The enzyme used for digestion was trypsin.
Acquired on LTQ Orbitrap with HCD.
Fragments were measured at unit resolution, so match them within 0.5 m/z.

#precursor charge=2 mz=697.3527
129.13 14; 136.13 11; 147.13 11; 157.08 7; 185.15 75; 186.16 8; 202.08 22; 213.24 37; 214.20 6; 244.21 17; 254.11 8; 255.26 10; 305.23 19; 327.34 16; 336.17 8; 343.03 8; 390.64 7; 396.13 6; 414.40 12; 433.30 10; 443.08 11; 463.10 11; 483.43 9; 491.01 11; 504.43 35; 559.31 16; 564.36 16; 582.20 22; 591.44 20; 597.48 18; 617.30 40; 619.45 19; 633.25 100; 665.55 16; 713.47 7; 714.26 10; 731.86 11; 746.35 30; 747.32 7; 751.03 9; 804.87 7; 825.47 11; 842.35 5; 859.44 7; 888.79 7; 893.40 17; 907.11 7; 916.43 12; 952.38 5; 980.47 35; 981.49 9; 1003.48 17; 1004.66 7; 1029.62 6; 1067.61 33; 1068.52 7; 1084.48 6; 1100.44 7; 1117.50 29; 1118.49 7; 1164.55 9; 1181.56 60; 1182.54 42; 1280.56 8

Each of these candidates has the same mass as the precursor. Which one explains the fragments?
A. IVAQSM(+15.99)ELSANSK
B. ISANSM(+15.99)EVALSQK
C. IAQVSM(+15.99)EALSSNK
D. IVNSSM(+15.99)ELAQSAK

(D)
The number of matched b and y ions is 7 for A, 4 for B, 4 for C and 16 for D.

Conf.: 99%
Fragment assignments: y(1) at 147.13 | y(3) at 305.23 | y(4) at 433.30 | y(5) at 504.43 | y(6) at 617.30 | y(7) at 746.35 | y(8) at 893.40 | y(9) at 980.47 | y(9)++ at 491.01 | y(10) at 1067.61 | y(11) at 1181.56 | y(11)++ at 591.44 | y(12) at 1280.56 | b(2) at 213.24 | b(3) at 327.34 | b(4) at 414.40 | y(1)-H2O at 129.13 | y(11)-NH3 at 1164.55 | b(4)-H2O at 396.13 | b(5)-H2O at 483.43 | a(2) at 185.15 | y(7) isotope at 747.32 | y(9) isotope at 981.49 | y(10) isotope at 1068.52 | y(11) isotope at 1182.54